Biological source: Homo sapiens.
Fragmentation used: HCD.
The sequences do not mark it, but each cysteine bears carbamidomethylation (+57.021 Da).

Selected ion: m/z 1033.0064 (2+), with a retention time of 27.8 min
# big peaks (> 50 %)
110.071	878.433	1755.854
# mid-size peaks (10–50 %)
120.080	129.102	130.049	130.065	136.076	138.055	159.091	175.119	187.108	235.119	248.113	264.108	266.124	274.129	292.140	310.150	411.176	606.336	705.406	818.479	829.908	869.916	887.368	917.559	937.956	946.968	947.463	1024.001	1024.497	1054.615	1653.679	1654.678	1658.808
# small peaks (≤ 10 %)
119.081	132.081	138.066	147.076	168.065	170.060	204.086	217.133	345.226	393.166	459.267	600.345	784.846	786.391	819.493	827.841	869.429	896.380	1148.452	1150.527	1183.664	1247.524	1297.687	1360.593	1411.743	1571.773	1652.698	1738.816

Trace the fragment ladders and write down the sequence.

The precursor at m/z 1033.0064 with charge 2+ has a neutral mass of 2063.998 Da.

Start at 19.018 (water plus a proton) and follow the y series from the C-terminus:
y1 175.119: +156.101 = R
y3 345.226: +170.107 = possibly A + V, or G + L/I (order not shown)
y4 459.267: +114.041 = N
y5 606.336: +147.069 = F
y6 705.406: +99.070 = V
y7 818.479: +113.073 = L/I
y8 917.559: +99.080 = V
y9 1054.615: +137.056 = H
y10 1183.664: +129.049 = E
y11 1297.687: +114.023 = N
y12 1411.743: +114.056 = N
y13 1571.773: +160.030 = C(+57.02)
y14 1658.808: +87.035 = S
y15 1755.854: +97.046 = P
Delta (MH+ - last y): 309.15 = residues not identified by this step

b series, read from the N-terminus, beginning at a proton (1.007):
b? 310.150: +309.143 = residues not identified by this step
b? 1148.452: +838.302 = residues not identified by this step
b? 1247.524: +99.072 = V
b? 1360.593: +113.069 = L/I

These singly charged ions give only part of the sequence: (309.143 Da)PSCNNEHVLVFN(170.107 Da)R. L is written for L/I.

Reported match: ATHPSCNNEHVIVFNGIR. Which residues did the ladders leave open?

ATH accounts for the 309.143 gap (calc. 309.144).
GI accounts for the 170.107 gap (calc. 170.106).
Whole peptide: calculated 2063.996 Da, measured 2063.998.

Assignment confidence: almost certain
Marked peaks:
Imm-H: 110.07
y15++: 878.43
y15+: 1755.85
b3+: 310.15
y5+: 606.34
y6+: 705.41
b3-H2O+: 292.14
y16-H2O++: 937.96
y7+: 818.48
parent-NH3++: 1024.50
y1+: 175.12
y16++ isotope: 947.46
int(HP): 235.12
Imm-F: 120.08
y9+: 1054.62
y8+: 917.56
y15-NH3++: 869.92
y16++: 946.97
parent-H2O++: 1024.00
y14+: 1658.81
y14++: 829.91
y12+: 1411.74
b12+: 1360.59
y4+: 459.27
b11+: 1247.52
b10+: 1148.45
y10+: 1183.66
y13+: 1571.77
y15-H2O++: 869.43
y11+: 1297.69
y15-NH3+: 1738.82
y13++: 786.39
y3+: 345.23